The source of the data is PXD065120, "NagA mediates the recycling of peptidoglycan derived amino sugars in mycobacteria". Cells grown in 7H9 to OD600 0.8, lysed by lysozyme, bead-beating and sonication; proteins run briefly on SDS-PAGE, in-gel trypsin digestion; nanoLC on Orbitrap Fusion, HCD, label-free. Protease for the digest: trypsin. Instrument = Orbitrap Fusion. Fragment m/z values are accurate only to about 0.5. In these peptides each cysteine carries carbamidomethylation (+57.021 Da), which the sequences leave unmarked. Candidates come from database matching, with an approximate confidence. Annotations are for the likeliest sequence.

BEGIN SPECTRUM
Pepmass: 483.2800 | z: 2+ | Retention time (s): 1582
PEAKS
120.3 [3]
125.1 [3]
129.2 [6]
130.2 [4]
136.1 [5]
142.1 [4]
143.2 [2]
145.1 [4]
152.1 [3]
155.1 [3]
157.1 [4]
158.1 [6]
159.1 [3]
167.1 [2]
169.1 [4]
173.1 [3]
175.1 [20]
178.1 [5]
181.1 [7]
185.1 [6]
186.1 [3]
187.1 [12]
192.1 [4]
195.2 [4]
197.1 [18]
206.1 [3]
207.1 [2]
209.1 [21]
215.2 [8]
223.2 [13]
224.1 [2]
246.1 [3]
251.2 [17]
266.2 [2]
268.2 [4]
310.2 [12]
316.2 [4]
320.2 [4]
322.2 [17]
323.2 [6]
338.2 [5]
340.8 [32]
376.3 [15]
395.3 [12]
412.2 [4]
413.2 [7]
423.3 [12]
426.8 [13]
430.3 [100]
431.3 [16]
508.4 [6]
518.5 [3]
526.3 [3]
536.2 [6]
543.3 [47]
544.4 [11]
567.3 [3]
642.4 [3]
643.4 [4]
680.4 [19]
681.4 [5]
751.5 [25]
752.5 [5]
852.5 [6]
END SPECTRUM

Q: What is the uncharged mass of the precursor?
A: In daltons, 964.545, from (m/z − 1.00728) × 2.

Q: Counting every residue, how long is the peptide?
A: 9 residues in total.

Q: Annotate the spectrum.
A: y1-H2O at 157.1, y1 at 175.1, a2 at 187.1, b2-H2O at 197.1, b2 at 215.2, y2 at 246.1, b3-H2O at 268.2, y3-NH3 at 316.2, y6++ at 340.8, y7++ at 376.3, a4 at 395.3, y4-H2O at 412.2, y4-NH3 at 413.2, b4 at 423.3, y8++ at 426.8, y4 at 430.3, y4 13C at 431.3, a5 at 508.4, y5-NH3 at 526.3, y5 at 543.3, y5 13C at 544.4, y6 at 680.4, y6 13C at 681.4, y7 at 751.5, y7 13C at 752.5, y8 at 852.5

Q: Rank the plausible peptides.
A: LTAHLPSAR
Estimated confidence: 0.99

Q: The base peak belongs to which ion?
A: The ion observed at m/z 430.3 is y4. It represents the last 4 residues (PSAR), charge 1+.